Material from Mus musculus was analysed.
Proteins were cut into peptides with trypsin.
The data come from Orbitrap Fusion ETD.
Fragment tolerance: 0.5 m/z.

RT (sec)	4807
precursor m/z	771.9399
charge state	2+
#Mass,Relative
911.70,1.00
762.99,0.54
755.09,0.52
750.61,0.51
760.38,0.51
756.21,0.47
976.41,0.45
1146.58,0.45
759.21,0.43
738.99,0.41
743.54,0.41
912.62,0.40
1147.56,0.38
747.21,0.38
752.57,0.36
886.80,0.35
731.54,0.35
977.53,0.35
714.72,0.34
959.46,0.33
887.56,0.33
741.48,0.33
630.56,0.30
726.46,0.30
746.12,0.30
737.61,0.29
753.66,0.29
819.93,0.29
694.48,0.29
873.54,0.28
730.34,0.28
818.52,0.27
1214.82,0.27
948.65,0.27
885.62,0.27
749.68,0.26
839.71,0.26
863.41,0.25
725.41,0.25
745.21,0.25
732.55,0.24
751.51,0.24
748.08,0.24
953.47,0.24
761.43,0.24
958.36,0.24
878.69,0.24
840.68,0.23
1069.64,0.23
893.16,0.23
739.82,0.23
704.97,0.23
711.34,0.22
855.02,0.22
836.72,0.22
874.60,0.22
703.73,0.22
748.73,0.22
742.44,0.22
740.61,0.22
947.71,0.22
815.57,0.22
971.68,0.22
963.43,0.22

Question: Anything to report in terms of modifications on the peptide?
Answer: No, none.

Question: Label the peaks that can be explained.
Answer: 630.56 is y12(2+) | 759.21 is y7 | 762.99 is parent-H2O(2+) | 873.54 is y8 | 885.62 is b9 | 976.41 is y9 | 977.53 is y9 isotope | 1069.64 is b11 | 1146.58 is y11 | 1147.56 is y11 isotope

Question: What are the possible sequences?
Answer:
#1 LGILGLCNTLAIEGR [0.99]

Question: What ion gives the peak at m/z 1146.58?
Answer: The peak at m/z 1146.58 belongs to y11, i.e. the last 11 residues (GLCNTLAIEGR), charge 1+.

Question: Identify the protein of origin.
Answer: Peroxisomal multifunctional enzyme type 2 (Hsd17b4, P51660), residues 169 to 183.